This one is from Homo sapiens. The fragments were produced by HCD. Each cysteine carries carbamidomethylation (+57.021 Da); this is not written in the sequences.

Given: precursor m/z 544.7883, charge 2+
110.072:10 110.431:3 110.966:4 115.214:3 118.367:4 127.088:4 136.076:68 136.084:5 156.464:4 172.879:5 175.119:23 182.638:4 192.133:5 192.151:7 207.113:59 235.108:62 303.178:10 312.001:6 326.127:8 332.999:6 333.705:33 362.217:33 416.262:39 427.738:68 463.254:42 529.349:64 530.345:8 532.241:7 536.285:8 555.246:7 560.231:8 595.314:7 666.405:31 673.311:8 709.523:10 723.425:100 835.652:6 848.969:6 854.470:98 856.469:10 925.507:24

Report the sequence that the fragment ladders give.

Charge 2+ and m/z 544.7883 put the neutral mass of the precursor at 1087.562 Da.

y series read C-terminus first; origin at water plus a proton (19.018):
y1 175.119: +156.101 = R
y2 303.178: +128.059 = Q
y3 416.262: +113.084 = L/I
y4 529.349: +113.087 = L/I
y5 666.405: +137.056 = H
y6 723.425: +57.020 = G
y7 854.470: +131.045 = M
y8 925.507: +71.037 = A
Going from the last y ion to the whole peptide (MH+): 163.06 = Y

Starting from a proton (1.007), the b series reads from the N-terminus:
b2 235.108: +234.101 = perhaps A + Y, or F + S, or H + P (order unknown)
b? 560.231: +325.123 = an unassigned stretch
b? 673.311: +113.080 = L/I
Taking water and the last b ion from MH+ leaves 397.25 = an unassigned stretch

The peptide YAMGHLIQR is the match, with a theoretical mass of 1087.560 Da. Note that the steps do not separate L from I.

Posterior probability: 99%
Peaks accounted for: 723.425 y6 | 854.470 y7 | 427.738 y7²⁺ | 136.076 immonium Y | 529.349 y4 | 235.108 b2 | 207.113 a2 | 463.254 y8²⁺ | 416.262 y3 | 362.217 y6²⁺ | 333.705 y5²⁺ | 666.405 y5 | 925.507 y8 | 175.119 y1 | 303.178 y2 | 110.072 immonium H | 673.311 b6 | 560.231 b5 | 326.127 int(MGH)